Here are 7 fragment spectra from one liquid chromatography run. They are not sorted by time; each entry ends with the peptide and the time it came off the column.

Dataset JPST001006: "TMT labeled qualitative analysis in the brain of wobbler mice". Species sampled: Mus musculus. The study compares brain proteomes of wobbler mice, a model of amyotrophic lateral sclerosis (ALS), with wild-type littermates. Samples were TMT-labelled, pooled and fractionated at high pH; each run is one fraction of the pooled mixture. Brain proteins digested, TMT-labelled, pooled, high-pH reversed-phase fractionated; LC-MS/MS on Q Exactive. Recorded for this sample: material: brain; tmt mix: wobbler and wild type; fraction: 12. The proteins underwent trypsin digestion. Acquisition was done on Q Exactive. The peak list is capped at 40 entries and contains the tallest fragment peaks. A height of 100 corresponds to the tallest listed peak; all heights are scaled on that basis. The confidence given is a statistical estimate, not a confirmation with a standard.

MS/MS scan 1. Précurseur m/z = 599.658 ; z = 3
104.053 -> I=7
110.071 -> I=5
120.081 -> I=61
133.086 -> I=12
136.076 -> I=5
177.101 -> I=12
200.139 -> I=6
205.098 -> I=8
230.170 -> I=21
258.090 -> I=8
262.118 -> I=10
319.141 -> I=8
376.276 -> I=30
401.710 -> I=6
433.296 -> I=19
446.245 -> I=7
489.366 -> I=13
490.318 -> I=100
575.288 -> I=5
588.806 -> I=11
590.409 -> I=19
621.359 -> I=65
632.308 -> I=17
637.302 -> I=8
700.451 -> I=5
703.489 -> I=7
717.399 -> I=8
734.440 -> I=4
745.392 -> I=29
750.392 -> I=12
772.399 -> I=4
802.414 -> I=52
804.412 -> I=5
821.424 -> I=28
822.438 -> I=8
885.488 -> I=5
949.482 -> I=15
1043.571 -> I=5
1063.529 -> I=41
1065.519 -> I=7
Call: (+229.16)-TDEGLGFNIMGGK(+229.16) (99%)
Annotated peaks: y3 = 490.32, y4 = 621.36, F immonium = 120.08, b6 = 802.41, b8 = 1063.53, y1 = 376.28, b5 = 745.39, cleaved tag = 230.17, y2 = 433.30, b4 = 632.31, b7 = 949.48, internal GF-CO = 177.10, internal FN = 262.12, internal GFN = 319.14, internal GF = 205.10, a5 = 717.40, b2 = 446.25, M immonium = 104.05, b3 = 575.29, y5 = 734.44
Elution time: 44.1 minutes

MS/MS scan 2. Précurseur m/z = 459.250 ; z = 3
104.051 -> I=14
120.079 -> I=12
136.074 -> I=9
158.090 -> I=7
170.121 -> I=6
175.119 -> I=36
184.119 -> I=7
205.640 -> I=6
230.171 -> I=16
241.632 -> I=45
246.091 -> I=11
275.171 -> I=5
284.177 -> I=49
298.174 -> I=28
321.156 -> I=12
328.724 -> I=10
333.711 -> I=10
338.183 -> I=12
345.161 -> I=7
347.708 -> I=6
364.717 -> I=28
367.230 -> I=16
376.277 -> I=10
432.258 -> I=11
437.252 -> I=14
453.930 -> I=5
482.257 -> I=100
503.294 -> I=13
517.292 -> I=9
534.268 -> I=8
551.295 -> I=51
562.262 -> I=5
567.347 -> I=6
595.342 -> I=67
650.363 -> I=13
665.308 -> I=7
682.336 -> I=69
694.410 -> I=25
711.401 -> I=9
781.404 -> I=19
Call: (+229.16)-HDLVMNVYR (99%)
Annotated peaks: b2 = 482.26, y5 = 682.34, b3 = 595.34, y4 = 551.30, b2^2+ = 241.63, y1 = 175.12, b3^2+ = 298.17, b4 = 694.41, y6 = 781.40, b1 = 367.23, cleaved tag = 230.17, M immonium = 104.05, y3 = 437.25, y2 = 338.18, y2-NH3 = 321.16, internal MN = 246.09, Y immonium = 136.07, y4-NH3 = 534.27, b1^2+ = 184.12, y1-NH3 = 158.09, internal VMN = 345.16, y5-NH3 = 665.31, b4^2+ = 347.71, a3 = 567.35
Elution time: 28.0 minutes

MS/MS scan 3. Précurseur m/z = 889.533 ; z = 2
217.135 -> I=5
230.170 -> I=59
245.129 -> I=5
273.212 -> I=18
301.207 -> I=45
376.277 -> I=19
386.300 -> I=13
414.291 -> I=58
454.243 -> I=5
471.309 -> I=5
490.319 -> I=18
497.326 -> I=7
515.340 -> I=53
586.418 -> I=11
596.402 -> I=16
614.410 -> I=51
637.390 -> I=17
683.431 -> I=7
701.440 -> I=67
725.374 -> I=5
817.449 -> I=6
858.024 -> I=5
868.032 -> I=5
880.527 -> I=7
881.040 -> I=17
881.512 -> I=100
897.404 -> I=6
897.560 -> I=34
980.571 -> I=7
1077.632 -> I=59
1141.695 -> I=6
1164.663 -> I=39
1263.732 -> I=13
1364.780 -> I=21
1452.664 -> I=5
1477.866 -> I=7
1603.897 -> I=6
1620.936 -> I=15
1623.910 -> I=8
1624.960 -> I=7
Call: (+229.16)-AITVSPVPFFNK(+229.16) (99%)
Annotated peaks: y5 = 881.51, b5 = 701.44, cleaved tag = 230.17, y7 = 1077.63, b2 = 414.29, b3 = 515.34, b4 = 614.41, b1 = 301.21, y8 = 1164.66, b7 = 897.56, y10 = 1364.78, y1 = 376.28, a1 = 273.21, y2 = 490.32, y3 = 637.39, b4-H2O = 596.40, y9 = 1263.73, a2 = 386.30, y11 = 1477.87, b5-H2O = 683.43, prec-H2O^2+ = 880.53, b3-H2O = 497.33, y6 = 980.57, b9 = 1141.70, internal PF = 245.13, internal PF-CO = 217.14
Elution time: 47.9 minutes

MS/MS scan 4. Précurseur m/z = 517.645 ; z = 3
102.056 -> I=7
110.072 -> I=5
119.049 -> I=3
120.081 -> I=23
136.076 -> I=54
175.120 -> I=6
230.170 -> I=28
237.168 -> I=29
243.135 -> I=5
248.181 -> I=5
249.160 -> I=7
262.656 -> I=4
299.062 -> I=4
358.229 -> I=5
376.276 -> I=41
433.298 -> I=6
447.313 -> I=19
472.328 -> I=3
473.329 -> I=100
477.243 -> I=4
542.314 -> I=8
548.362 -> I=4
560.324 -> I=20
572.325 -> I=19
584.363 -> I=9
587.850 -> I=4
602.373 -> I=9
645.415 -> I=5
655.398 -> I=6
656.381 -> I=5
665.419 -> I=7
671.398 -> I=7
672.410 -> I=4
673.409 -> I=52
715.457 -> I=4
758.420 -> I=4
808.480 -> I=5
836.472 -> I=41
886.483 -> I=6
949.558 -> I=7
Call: (+229.16)-QTTLYLEPK(+229.16) (99%)
Annotated peaks: y2 = 473.33, Y immonium = 136.08, b4 = 673.41, y1 = 376.28, b5 = 836.47, y2^2+ = 237.17, cleaved tag = 230.17, b3 = 560.32, y3-H2O = 584.36, y3 = 602.37, b3-H2O = 542.31, b6 = 949.56, E immonium = 102.06, b4-H2O = 655.40, a5 = 808.48, internal LE = 243.14, a4 = 645.42, b4-NH3 = 656.38, b1 = 358.23, y4 = 715.46
Elution time: 34.1 minutes

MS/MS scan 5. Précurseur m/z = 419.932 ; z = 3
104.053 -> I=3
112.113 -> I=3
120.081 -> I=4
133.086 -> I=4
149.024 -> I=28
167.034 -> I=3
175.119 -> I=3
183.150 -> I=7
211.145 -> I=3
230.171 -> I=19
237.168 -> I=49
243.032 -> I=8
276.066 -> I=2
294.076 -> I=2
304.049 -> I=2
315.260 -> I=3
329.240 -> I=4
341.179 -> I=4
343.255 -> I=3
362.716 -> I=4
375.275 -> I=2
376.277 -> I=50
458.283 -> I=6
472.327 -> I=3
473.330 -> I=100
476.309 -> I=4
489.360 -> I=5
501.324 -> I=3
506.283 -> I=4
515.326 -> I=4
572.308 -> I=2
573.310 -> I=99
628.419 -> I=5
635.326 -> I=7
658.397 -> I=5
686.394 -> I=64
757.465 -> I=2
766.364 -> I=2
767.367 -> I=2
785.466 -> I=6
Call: (+229.16)-IDDLVPK(+229.16) (98%)
Annotated peaks: y2 = 473.33, b3 = 573.31, b4 = 686.39, y1 = 376.28, y2^2+ = 237.17, cleaved tag = 230.17, b2 = 458.28, b5 = 785.47, a4 = 658.40, b1 = 343.26, a1 = 315.26, a5 = 757.47
Elution time: 38.4 minutes

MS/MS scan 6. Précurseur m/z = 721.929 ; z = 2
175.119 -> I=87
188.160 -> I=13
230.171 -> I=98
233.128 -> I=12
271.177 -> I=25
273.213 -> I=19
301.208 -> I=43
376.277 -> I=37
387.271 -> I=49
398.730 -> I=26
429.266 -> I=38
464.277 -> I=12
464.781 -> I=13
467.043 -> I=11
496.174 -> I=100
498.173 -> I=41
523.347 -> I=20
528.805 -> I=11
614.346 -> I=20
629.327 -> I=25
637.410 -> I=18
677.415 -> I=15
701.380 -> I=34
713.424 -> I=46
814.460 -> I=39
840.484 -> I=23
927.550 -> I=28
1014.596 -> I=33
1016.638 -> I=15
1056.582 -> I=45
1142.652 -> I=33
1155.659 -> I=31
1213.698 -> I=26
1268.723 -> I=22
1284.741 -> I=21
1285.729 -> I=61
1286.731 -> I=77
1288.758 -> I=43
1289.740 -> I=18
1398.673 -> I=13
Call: (+229.16)-AQGQSILEVLR (99%)
Annotated peaks: cleaved tag = 230.17, y1 = 175.12, y3 = 387.27, prec-NH3^2+ = 713.42, b8 = 1056.58, b1 = 301.21, b6 = 814.46, b2 = 429.27, b5 = 701.38, y9 = 1014.60, y10 = 1142.65, b9 = 1155.66, b7 = 927.55, y2-NH3 = 271.18, b4 = 614.35, a1 = 273.21
Elution time: 41.5 minutes

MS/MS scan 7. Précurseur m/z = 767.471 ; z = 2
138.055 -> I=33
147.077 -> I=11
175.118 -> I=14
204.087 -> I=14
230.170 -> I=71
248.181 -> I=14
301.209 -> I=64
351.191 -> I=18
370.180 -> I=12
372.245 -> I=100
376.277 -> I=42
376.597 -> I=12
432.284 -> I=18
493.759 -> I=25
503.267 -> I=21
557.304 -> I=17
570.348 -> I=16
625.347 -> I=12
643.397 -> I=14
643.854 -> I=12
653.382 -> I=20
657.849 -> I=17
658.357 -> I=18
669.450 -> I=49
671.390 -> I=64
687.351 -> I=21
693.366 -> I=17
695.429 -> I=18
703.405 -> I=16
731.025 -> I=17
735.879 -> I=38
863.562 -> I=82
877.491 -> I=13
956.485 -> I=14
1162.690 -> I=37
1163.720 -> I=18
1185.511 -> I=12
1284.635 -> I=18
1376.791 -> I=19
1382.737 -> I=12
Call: (+229.16)-AAPTTPPPPVK(+229.16) (99%)
Annotated peaks: b2 = 372.25, y6 = 863.56, cleaved tag = 230.17, b5 = 671.39, b1 = 301.21, y4 = 669.45, y1 = 376.28, b5-H2O = 653.38, y6^2+ = 432.28, b4 = 570.35, a5 = 643.40
Elution time: 25.4 minutes